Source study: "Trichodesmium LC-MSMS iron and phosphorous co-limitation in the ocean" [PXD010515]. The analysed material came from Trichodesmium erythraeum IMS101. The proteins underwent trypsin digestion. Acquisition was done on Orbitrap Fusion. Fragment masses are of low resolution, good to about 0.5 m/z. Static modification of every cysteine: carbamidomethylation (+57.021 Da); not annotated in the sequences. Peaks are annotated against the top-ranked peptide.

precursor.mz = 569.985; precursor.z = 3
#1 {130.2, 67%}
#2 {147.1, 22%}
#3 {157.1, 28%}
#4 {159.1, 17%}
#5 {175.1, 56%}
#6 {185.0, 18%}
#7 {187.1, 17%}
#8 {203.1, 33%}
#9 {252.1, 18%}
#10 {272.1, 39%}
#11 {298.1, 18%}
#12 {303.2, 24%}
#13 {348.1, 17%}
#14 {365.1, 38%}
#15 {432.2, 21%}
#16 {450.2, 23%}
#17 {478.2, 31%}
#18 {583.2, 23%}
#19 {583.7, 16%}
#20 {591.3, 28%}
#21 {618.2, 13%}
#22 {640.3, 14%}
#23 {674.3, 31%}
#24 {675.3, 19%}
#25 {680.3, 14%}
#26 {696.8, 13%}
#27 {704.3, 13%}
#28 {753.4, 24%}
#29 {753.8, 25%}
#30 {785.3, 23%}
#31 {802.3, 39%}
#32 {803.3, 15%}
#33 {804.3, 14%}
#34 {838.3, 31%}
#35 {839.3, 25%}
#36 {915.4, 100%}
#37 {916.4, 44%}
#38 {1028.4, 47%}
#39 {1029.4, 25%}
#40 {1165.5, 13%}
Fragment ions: [(147.1, "y_1"), (175.1, "a_2"), (185.0, "b_2-H2O"), (203.1, "b_2"), (272.1, "b_5++"), (298.1, "b_3-H2O"), (303.2, "y_3"), (432.2, "y_4"), (583.2, "y_10++"), (640.3, "y_11++"), (674.3, "y_6"), (680.3, "b_6"), (696.8, "y_12++"), (753.8, "y_13++"), (785.3, "y_7-NH3"), (802.3, "y_7"), (803.3, "y_7 13C"), (915.4, "y_8"), (916.4, "y_8 13C"), (1028.4, "y_9"), (1029.4, "y_9 13C"), (1165.5, "y_10")]
Best candidate: TTLLNHILQNQEGVK
Posterior probability: 0.99
Not ruled out: none in contention
Modified residues: none | Chemical formula: C74H126N22O24 | Calculated monoisotopic mass: 1706.9315 Da | Matched intensity: 60% | Cleavages seen: 11 of 14 | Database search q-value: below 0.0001 | Taxon: Trichodesmium erythraeum | Residues the ladder does not order: N10-Q11, G13-V14